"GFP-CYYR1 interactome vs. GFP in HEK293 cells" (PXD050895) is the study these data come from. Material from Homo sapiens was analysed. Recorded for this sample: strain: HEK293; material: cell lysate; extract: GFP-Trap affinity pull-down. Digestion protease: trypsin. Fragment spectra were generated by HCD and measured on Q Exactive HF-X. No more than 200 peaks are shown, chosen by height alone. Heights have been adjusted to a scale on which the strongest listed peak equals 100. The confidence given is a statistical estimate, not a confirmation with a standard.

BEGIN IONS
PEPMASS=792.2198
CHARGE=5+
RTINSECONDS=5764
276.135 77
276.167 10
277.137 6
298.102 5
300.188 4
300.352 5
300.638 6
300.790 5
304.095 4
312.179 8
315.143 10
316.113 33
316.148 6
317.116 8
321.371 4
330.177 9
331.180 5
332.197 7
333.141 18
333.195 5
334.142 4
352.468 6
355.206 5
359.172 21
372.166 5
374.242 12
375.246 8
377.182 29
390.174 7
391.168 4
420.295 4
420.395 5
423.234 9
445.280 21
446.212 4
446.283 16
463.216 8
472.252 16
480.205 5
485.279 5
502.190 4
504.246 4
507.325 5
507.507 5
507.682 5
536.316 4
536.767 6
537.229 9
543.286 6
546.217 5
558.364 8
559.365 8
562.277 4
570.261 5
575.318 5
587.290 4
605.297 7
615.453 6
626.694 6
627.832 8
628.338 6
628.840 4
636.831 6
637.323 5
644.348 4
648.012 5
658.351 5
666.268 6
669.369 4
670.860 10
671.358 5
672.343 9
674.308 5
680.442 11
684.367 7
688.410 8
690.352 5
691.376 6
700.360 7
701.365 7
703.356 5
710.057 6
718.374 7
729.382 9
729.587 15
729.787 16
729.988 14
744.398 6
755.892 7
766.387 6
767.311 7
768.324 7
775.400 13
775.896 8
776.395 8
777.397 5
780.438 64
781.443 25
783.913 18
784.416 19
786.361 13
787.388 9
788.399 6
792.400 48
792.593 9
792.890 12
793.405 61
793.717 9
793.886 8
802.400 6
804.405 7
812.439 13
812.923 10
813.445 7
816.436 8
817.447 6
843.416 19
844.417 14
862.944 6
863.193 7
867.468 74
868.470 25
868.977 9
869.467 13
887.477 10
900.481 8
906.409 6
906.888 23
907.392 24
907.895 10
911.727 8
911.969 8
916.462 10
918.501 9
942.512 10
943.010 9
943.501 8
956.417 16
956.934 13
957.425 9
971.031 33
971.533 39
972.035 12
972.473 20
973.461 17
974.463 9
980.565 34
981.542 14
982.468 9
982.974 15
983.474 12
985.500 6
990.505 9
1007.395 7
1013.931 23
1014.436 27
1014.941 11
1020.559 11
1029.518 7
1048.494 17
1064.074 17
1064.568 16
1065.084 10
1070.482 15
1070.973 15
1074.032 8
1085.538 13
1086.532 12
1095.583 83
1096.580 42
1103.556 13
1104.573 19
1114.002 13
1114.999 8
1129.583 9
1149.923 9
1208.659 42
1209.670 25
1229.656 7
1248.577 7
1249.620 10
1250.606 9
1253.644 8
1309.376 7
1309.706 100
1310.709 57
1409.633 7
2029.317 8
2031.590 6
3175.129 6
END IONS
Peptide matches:
#1 GWAPVFLDREQSISLMSVGFLLEKPDEAVVWRGPK (90%)
Calculated monoisotopic mass: 3956.0659 Da
Matched intensity: 11%
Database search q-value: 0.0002
Neutral mass: 3956.063 Da
Annotation: 315.143 -> b3, 691.376 -> y12(2+), 729.382 -> y32(5+), 729.587 -> y32(5+) 13C, 729.787 -> y32(5+) 13C2, 729.988 -> y32(5+) 13C3, 755.892 -> y13(2+), 812.439 -> y14(2+), 942.512 -> y16(2+), 943.010 -> y16(2+) 13C, 971.031 -> y17(2+), 971.533 -> y17(2+) 13C, 972.035 -> y17(2+) 13C2, 1020.559 -> y18(2+), 1064.074 -> y19(2+), 1064.568 -> y19(2+) 13C, 1129.583 -> y20(2+), 1229.656 -> y22(2+), 1253.644 -> y11
Apparently also in the isolation window: LLFAIEETEGFGQE [z=2] - 374.242 -> b3, 445.280 -> b4, 480.205 -> y4, 537.229 -> y5, 558.364 -> b5, 666.268 -> y6, 767.311 -> y7, 1103.556 -> b10